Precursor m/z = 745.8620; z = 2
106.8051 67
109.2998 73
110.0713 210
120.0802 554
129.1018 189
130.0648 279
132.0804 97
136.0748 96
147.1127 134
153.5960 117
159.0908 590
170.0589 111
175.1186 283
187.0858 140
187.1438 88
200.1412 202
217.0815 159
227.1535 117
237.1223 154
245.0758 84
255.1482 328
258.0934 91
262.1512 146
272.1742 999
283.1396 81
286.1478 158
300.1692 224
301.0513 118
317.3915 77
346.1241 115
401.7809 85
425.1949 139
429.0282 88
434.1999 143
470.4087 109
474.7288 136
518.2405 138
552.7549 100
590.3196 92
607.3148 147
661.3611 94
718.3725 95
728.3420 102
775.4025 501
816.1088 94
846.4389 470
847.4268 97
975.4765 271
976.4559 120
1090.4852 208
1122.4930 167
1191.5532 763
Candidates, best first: {"WITDEAGGASQLSR": "confident"}
Elemental formula: C63H99N19O23; Calculated monoisotopic mass: 1489.7161 Da; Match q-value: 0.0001; Protein: Uncharacterized protein (NITMOv2_2517, A0A0K2GDA5); Position in protein: 246-259
Peak annotations:
m/z 159.0908: Imm-W
m/z 175.1186: y1
m/z 217.0815: TD internal
m/z 245.0758: DE internal
m/z 262.1512: y2
m/z 272.1742: a2
m/z 300.1692: b2
m/z 346.1241: TDE internal
m/z 590.3196: y5
m/z 661.3611: y6
m/z 718.3725: y7
m/z 775.4025: y8
m/z 846.4389: y9
m/z 975.4765: y10
m/z 1191.5532: y12

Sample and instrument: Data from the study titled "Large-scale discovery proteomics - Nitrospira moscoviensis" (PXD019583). The biological material was derived from Nitrospira moscoviensis. Conditions of this sample: run type: fraction series; strain: M-1; genome: NZ_CP011801.1; material: cells; medium: NOB mineral salts medium with nitrite; setting: membrane bioreactor, steady state; extract: soluble protein fraction, high pH reversed-phase fractionated; fraction: high pH fraction 4. Digestion: trypsin. Data acquired on Q Exactive.